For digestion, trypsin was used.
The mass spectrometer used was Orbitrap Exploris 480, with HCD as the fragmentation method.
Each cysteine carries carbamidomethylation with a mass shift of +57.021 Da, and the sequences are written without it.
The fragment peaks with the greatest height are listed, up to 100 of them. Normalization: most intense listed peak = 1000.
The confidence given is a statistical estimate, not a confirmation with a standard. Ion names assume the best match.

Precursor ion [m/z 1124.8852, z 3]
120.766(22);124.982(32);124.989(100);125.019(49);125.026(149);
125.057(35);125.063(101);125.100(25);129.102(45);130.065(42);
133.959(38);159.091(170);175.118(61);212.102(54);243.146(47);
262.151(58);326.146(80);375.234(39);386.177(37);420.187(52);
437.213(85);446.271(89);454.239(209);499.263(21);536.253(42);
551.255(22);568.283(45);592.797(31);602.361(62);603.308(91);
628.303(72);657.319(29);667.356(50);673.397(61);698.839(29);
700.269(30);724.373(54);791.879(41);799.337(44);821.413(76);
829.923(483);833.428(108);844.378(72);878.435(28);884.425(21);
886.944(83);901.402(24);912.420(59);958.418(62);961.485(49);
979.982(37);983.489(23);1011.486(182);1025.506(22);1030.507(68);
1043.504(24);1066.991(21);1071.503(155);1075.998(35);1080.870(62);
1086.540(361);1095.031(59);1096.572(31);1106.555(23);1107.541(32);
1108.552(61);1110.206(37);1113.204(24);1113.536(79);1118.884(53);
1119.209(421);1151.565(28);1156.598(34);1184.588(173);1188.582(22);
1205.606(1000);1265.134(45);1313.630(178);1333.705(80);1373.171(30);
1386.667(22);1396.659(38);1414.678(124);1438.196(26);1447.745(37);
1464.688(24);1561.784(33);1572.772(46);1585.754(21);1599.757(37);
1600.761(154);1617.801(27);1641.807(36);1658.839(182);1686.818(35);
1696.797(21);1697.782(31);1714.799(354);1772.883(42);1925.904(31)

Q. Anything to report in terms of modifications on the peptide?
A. Modifications to report: none.

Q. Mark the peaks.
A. 175.118 -> y1 +R; 262.151 -> y2 +S; 375.234 -> y3 +L; 446.271 -> y4 +A; 602.361 -> y6 +GV; 673.397 -> y7 +A; 833.428 -> y8 +C; 961.485 -> y9 +Q; 1108.552 -> y10 +F; 1205.606 -> y11 +P; 603.308 -> y11(2+); 1333.705 -> y12 +K; 667.356 -> y12(2+); 1447.745 -> y13 +N; 724.373 -> y13(2+); 1561.784 -> y14 +N; 1658.839 -> y15 +P; 829.923 -> y15(2+); 1772.883 -> y16 +N; 886.944 -> y16(2+); 979.982 -> y17(2+) +W; 1030.507 -> y18(2+) +T; 1095.031 -> y19(2+) +E; 1151.565 -> y20(2+) +I; 1265.134 -> y23(2+) +GGL; 1373.171 -> y25(2+) +SE; 1086.540 -> y29(3+); 386.177 -> b3 +DNR; 499.263 -> b4 +I; 628.303 -> b5 +E; 844.378 -> b7 +SE; 901.402 -> b8 +G; 958.418 -> b9 +G; 1071.503 -> b10 +L; 536.253 -> b10(2+); 1184.588 -> b11 +I; 592.797 -> b11(2+); 1313.630 -> b12 +E; 657.319 -> b12(2+); 1414.678 -> b13 +T; 1600.761 -> b14 +W; 1714.799 -> b15 +N; 1925.904 -> b17 +PN; 1599.757 -> b29(2+); 1188.582 -> y11-NH3; 1641.807 -> y15-NH3; 821.413 -> y15-NH3(2+); 878.435 -> y16-NH3(2+); 1396.659 -> b13-H2O; 698.839 -> b13-H2O(2+); 791.879 -> b14-H2O(2+); 1696.797 -> b15-H2O; 1697.782 -> b15-NH3; 1075.998 -> b19-NH3(2+); 1043.504 -> a10; 1156.598 -> a11; 1118.884 -> p-H2O(3+); 1119.209 -> p-NH3(3+); 1686.818 -> p(2+); 212.102 -> internal NP; 243.146 -> internal NK; 326.146 -> internal NPN; 454.239 -> internal PNNK; 159.091 -> imm(W)

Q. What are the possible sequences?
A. DNRIESEGGLIETWNPNNKPFQCAGVALSR
Certainty: 0.99